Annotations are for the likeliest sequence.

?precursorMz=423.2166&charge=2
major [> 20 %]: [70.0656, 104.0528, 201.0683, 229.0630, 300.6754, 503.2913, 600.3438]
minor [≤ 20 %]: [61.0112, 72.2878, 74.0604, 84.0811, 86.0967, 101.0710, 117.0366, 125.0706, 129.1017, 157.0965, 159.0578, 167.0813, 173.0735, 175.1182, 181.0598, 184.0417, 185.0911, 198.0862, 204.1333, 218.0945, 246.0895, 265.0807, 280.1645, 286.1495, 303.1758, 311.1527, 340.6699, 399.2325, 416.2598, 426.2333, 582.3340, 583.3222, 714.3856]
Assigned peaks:
immonium M	104.0528
y5+	600.3438
immonium P	70.0656
y5++	300.6754
y4+	503.2913
b2-NH3+	229.0630
y1+	175.1182
b2+	246.0895
y3+	416.2598
y2+	303.1758
y2-NH3+	286.1495
y5-NH3+	583.3222
int PS	185.0911
immonium L/I	86.0967
y6+	714.3856
int PS-CO	157.0965
a2+	218.0945
y5-H2O+	582.3340
int PSLQ	426.2333
y3-NH3+	399.2325
int PS-H2O	167.0813
immonium Q	101.0710
Candidate: MNPSLQR
Assignment confidence: confident, 99%
Other possibilities: -
PTMs: none
Chemical formula: C34H60N12O11S
Share of listed intensity explained: 79%
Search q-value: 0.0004
Protein match: Uncharacterized protein (NITMOv2_0252, A0A0K2G6U1)
Position in protein: 1-7
Taxon: Nitrospira moscoviensis
Precursor neutral mass: 844.419 Da
Order not shown by the fragments: none

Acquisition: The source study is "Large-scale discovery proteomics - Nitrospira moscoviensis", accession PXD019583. The sample derives from Nitrospira moscoviensis. Sample conditions: run type: fraction series; strain: M-1; genome: NZ_CP011801.1; material: cells; medium: NOB mineral salts medium with nitrite; setting: membrane bioreactor, steady state; extract: soluble protein fraction, high pH reversed-phase fractionated; fraction: high pH fraction 3. Cleaved with trypsin. The mass spectrometer was Q Exactive.